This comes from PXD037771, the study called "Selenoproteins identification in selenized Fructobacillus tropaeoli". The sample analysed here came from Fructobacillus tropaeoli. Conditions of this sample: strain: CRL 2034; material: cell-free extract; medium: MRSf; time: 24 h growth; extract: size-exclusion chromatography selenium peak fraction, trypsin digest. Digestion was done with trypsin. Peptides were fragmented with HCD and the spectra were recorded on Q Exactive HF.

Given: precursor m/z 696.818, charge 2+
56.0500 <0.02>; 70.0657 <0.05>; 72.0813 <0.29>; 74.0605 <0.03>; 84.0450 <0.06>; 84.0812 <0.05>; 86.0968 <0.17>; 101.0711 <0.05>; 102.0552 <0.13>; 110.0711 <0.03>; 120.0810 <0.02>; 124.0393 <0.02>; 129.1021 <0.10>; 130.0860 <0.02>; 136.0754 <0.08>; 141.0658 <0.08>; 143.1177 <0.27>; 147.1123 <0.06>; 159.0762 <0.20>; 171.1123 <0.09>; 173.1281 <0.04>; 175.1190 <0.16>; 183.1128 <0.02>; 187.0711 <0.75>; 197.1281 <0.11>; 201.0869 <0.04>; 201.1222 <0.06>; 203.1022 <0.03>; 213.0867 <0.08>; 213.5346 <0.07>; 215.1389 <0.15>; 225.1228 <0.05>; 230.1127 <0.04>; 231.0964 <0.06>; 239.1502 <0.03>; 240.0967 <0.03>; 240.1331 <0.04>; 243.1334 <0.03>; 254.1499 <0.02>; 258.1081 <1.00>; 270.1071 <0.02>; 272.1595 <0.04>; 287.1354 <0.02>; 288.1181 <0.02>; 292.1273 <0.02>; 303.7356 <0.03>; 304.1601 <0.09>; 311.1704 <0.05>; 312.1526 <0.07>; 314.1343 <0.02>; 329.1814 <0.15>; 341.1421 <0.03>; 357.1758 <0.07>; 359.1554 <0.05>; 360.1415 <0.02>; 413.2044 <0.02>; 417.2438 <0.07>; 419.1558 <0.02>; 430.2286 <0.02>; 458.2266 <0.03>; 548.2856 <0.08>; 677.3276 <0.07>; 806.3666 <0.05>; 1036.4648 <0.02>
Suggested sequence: GEAVTEEEMIER (0.99)
Modifications: none
Share of listed intensity explained: 80%
Cleavages seen: 10 of 11
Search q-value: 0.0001
Species: Fructobacillus tropaeoli
Precursor neutral mass: 1391.621 Da
Residues whose order the peaks leave open: G1-E2
Peak identities:
72.0813,immonium V
74.0605,immonium T
84.0450,immonium E-H2O
86.0968,immonium L/I
102.0552,immonium E
143.1177,int AV-CO
159.0762,a2
171.1123,int AV
173.1281,int VT-CO
175.1190,y1
183.1128,int VT-H2O
187.0711,b2
201.0869,int EA
201.1222,int VT
203.1022,int TE-CO
213.0867,int TE-H2O
215.1389,int IE-CO
225.1228,int IE-H2O
230.1127,a3
231.0964,int TE
240.0967,b3-H2O
243.1334,int IE
254.1499,int AVT-H2O
258.1081,b3
272.1595,int AVT
287.1354,y2-NH3
304.1601,y2
329.1814,a4
357.1758,b4
360.1415,int TEE
417.2438,y3
430.2286,a5
458.2266,b5
548.2856,y4
677.3276,y5
806.3666,y6
1036.4648,y8